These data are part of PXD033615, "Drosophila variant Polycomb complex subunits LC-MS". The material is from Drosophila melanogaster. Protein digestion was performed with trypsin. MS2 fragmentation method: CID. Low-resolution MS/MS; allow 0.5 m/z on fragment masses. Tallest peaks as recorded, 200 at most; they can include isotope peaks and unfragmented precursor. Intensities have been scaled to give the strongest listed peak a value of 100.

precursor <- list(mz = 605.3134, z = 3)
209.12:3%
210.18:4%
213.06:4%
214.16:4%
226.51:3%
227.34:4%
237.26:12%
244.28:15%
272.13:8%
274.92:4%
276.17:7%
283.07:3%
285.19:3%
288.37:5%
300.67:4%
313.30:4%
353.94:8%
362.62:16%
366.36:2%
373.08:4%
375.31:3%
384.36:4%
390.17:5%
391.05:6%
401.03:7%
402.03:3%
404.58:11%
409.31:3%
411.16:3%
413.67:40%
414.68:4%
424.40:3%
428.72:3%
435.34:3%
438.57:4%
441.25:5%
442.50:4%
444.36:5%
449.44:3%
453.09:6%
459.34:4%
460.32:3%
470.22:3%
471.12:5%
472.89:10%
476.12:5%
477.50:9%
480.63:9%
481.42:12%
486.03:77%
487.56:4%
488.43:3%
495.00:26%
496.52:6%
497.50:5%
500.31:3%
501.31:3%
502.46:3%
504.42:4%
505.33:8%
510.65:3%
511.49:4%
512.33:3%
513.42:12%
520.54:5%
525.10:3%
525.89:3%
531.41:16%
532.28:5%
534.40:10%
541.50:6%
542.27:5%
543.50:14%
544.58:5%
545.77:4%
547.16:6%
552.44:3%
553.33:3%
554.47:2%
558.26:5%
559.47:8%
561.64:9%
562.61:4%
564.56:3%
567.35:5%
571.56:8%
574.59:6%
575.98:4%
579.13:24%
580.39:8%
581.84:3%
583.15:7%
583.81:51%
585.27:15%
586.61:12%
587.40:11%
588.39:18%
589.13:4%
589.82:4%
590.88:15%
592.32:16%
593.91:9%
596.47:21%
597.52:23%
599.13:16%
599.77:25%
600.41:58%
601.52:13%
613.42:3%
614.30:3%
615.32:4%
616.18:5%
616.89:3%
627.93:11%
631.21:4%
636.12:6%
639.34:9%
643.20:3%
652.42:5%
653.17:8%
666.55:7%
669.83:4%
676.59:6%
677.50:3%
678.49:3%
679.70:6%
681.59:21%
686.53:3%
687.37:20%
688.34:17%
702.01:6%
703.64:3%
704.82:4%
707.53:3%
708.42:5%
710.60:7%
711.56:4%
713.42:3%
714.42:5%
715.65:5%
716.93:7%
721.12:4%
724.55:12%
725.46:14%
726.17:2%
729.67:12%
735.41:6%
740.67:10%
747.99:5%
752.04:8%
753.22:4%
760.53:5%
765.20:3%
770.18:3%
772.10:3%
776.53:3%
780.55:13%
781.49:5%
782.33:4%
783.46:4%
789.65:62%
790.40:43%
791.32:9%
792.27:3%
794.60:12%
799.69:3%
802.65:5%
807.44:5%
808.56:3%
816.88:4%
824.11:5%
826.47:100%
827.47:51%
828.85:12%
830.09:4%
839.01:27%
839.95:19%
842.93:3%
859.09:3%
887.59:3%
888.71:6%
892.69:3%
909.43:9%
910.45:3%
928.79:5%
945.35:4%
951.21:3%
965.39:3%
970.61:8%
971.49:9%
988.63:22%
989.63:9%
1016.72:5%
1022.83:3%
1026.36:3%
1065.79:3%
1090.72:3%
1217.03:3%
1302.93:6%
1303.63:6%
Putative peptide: HVFKPDYTPEPSQIR
Confidence in the match: 99%
Alternative assignments: none
Modified residues: none
Formula: C83H124N22O24
Monoisotopic mass: 1812.9159 Da
Explained intensity: 33%
Backbone bonds with an ion: 7 of 14
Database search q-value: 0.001
Measured neutral mass: 1812.918 Da
Order not fixed by the main ion series: F3-D6, P11-R15
Annotation: b2 237.26, b6++ or b9+++ 362.62, y7++ 413.67, b8-H2O++ 486.03, b8++ 495.00, b9-H2O++ 534.40, b9++ 543.50, b5-NH3 592.32, y5 600.41, y5 M+1 601.52, b6 724.55, y6 729.67, y13++ 789.65, y7 826.47, y7 M+1 827.47, y14++ 839.01, b7 887.59, b8 988.63, b8 M+1 989.63